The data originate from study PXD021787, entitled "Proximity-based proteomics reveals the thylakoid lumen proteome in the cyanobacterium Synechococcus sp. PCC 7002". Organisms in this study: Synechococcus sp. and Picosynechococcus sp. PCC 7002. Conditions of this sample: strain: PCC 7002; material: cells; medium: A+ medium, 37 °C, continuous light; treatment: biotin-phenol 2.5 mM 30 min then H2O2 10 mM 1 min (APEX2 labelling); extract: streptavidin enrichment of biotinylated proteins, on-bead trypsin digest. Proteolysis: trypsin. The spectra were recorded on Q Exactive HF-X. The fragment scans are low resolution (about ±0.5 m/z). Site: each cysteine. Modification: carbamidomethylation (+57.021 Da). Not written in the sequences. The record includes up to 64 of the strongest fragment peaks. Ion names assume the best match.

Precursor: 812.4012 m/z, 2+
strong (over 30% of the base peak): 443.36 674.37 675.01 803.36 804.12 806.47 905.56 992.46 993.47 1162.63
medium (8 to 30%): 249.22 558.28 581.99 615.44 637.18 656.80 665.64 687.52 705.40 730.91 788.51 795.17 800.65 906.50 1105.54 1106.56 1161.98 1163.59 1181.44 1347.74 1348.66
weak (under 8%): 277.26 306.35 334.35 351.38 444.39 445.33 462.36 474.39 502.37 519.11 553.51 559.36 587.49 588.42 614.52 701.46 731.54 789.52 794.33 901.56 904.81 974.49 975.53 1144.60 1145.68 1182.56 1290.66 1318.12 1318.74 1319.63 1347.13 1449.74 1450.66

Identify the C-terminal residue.
Arginine, written R.

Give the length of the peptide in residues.
The peptide has 14 residues.

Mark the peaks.
a2: 249.22
b2: 277.26
b3: 334.35
y3: 443.36
b4: 462.36
b5-NH3: 502.37
y9 2+: 553.51
y4: 558.28
y4 M+1: 559.36
y10 2+: 581.99
b6-H2O: 614.52
b6-NH3: 615.44
y11-H2O 2+: 637.18
y12-H2O 2+: 665.64
y12 2+: 674.37
y5-H2O: 687.52
b7-H2O: 701.46
y5: 705.40
y13 2+: 730.91
y6-H2O: 788.51
b8-H2O: 800.65
prec-H2O 2+: 803.36
y6: 806.47
b9-H2O: 901.56
y7: 905.56
y7 M+1: 906.50
y8-H2O: 974.49
y8: 992.46
y8 M+1: 993.47
y9: 1105.54
y9 M+1: 1106.56
y10-H2O: 1144.60
y10: 1162.63
b11: 1181.44
b11 M+1: 1182.56
y11: 1290.66
b12: 1318.74
b12 M+1: 1319.63
y12: 1347.74
y12 M+1: 1348.66
b13: 1449.74
b13 M+1: 1450.66

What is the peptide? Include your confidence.
YIGQGLSVTFDHMR [secure]